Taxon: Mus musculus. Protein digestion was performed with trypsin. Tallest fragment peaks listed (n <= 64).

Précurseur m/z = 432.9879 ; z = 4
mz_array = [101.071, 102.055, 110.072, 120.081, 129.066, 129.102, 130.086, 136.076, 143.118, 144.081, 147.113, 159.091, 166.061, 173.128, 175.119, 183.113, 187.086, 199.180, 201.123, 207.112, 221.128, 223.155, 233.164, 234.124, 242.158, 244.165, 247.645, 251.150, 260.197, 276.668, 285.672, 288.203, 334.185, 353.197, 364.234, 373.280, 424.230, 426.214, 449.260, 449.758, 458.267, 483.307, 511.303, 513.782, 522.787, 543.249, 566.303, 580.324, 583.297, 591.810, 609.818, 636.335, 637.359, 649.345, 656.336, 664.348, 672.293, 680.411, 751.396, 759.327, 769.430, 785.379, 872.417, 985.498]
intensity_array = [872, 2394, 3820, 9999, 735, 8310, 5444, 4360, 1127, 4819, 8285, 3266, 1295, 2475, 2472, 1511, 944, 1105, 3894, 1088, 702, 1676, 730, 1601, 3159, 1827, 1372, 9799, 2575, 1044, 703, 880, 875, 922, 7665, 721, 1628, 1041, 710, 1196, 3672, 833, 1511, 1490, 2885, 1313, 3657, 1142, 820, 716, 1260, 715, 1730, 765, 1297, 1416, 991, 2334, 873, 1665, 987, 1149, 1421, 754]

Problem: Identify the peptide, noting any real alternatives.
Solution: LHLFSSEQREEIIK
Probability correct: 0.99

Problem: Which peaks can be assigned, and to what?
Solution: 101.071 (imm(Q)) | 102.055 (imm(E)) | 110.072 (imm(H)) | 120.081 (imm(F)) | 129.102 (y1-18) | 130.086 (y1-17) | 147.113 (y1) | 223.155 (a2) | 251.150 (b2) | 260.197 (y2) | 334.185 (b6-18^2+) | 364.234 (b3) | 373.280 (y3) | 449.260 (y7-18^2+) | 449.758 (y7-17^2+) | 458.267 (y7^2+) | 483.307 (a4) | 511.303 (b4) | 513.782 (y8-18^2+) | 522.787 (y8^2+) | 543.249 (int(EQRE)) | 566.303 (y9^2+) | 580.324 (b5-18) | 609.818 (y10^2+)

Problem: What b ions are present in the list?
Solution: b2, b3 and b4.

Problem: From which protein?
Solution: DnaJ heat shock protein family (Hsp40) member C13 (Dnajc13, D4AFX7), residues 179 to 192.

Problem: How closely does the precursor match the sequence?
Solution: m/z calculated: 432.9874. Resulting error: +1.1 ppm.

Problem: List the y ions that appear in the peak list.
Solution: y1, y2, y3, y7, y8, y9 and y10.